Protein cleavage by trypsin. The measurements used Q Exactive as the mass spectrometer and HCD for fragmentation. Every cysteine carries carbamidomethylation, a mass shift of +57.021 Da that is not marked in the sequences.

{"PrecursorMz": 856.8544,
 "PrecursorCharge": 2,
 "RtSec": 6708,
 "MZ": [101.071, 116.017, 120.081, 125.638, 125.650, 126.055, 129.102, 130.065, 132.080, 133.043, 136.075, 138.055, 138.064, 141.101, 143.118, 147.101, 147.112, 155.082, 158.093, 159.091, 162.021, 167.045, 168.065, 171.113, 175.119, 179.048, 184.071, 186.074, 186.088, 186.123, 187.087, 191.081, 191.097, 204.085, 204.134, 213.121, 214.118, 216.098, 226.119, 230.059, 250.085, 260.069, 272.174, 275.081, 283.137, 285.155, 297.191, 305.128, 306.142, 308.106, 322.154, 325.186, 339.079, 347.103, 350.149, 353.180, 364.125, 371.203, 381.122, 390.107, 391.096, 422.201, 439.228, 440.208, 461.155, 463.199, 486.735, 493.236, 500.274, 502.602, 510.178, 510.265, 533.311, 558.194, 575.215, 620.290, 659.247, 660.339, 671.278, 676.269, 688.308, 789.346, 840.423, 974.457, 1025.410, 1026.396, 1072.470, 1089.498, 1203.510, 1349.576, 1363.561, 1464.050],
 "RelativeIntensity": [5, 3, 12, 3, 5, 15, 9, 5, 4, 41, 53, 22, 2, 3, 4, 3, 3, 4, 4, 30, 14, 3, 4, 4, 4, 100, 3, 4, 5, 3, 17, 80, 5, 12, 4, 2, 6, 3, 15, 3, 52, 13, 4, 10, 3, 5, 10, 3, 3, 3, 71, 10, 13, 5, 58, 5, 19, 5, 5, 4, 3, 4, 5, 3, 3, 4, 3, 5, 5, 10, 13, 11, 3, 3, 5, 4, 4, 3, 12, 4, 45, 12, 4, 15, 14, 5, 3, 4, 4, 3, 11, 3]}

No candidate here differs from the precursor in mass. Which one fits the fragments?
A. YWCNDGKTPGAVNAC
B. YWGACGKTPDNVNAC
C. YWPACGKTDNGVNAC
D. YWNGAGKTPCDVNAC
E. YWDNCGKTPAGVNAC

A, peptide YWCNDGKTPGAVNAC.

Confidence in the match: 0.90
Assigned peaks: 133.043 (imm(C(cam))), 136.075 (imm(Y)), 143.118 (int AV-CO), 155.082 (int PG), 158.093 (int NA-CO), 159.091 (imm(W)), 171.113 (int AV), 179.048 (y1), 186.088 (int NA), 186.123 (int GK), 214.118 (int VN), 226.119 (int PGA), 250.085 (y2), 275.081 (int CN), 285.155 (int AVN), 322.154 (a2), 325.186 (int PGAV), 347.103 (y3-NH3), 350.149 (b2), 364.125 (y3), 390.107 (int CND), 439.228 (int PGAVN), 461.155 (int WCN), 463.199 (y4), 510.178 (b3), 510.265 (int PGAVNA), 671.278 (y7-NH3), 688.308 (y7), 789.346 (y8), 974.457 (y10), 1025.410 (b8), 1072.470 (y11-NH3), 1089.498 (y11), 1349.576 (b12), 1363.561 (y13)